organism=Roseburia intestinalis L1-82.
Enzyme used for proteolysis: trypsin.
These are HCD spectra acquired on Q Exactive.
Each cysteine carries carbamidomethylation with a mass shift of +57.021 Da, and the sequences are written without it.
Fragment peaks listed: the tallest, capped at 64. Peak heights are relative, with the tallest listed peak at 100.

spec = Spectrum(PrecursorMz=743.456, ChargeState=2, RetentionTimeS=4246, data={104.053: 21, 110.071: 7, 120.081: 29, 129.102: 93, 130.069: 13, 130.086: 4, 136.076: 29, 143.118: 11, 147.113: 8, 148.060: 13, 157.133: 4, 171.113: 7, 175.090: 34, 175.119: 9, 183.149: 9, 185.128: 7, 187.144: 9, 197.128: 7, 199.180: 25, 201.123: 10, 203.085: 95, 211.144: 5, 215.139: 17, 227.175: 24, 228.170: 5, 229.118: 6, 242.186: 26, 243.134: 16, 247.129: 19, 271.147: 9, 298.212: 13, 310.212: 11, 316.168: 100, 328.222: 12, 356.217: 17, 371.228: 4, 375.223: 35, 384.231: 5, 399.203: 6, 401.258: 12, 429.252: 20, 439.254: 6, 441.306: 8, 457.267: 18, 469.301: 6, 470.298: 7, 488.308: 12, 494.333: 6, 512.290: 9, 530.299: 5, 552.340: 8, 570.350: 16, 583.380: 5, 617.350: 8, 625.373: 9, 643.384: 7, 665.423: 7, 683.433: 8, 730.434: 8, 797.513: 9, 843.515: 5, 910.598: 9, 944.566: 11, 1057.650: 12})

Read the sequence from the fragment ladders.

Precursor neutral mass is 1484.897 Da (m/z 743.456, charge state 2+).

y-ion ladder, read starting at the C-terminus, from H2O plus a proton (19.018):
y1 148.060: +129.042 = E
y2 247.129: +99.069 = V
y3 375.223: +128.094 = K
y4 488.308: +113.085 = L/I
y5 617.350: +129.042 = E
y6 730.434: +113.084 = L/I
y7 843.515: +113.081 = L/I
y8 944.566: +101.051 = T
y9 1057.650: +113.084 = L/I
Beyond the last y ion, up to the whole peptide (MH+): 428.25 = a gap, left open

Reading the b ions from the N-terminus, with a proton (1.007) as the start:
b2 203.085: +202.078 = possibly A + M, or D + S, or T + T (order not shown)
b3 316.168: +113.083 = L/I
b4 429.252: +113.084 = L/I
b6 643.384: +214.132 = possibly L/I + T (order not shown)

These steps get as far as <202.078>LLLTLLELKVE, leaving the gaps open. Each L may be isoleucine.

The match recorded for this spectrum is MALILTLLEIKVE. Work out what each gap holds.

The gap of 202.078 is MA, calculated 202.078.
Calculated mass 1484.889 Da; observed 1484.897 Da.

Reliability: 99%
Matched peaks: y1 +E (148.060), y2 +V (247.129), y3 +K (375.223), y4 +I (488.308), y5 +E (617.350), y6 +L (730.434), y7 +L (843.515), y8 +T (944.566), y9 +L (1057.650), b2 +MA (203.085), b3 +L (316.168), b4 +I (429.252), b6 +LT (643.384), y2-18 (229.118), y4-18 (470.298), b6-18 (625.373), a2 (175.090), a4 (401.258), int(AL-28) (157.133), int(AL) (185.128), int(LT-28) (187.144), int(LT-18) (197.128), int(LI-28) (199.180), int(LT) (215.139), int(LI) (227.175), int(KV) (228.170), int(IK) (242.186), int(LE) (243.134), int(ALI) (298.212), int(ILT-18) (310.212), int(ILT) (328.222), int(LLE) (356.217), int(EIK) (371.228), int(LILT) (441.306), int(TLLE) (457.267), int(LLEI) (469.301), imm(M) (104.053)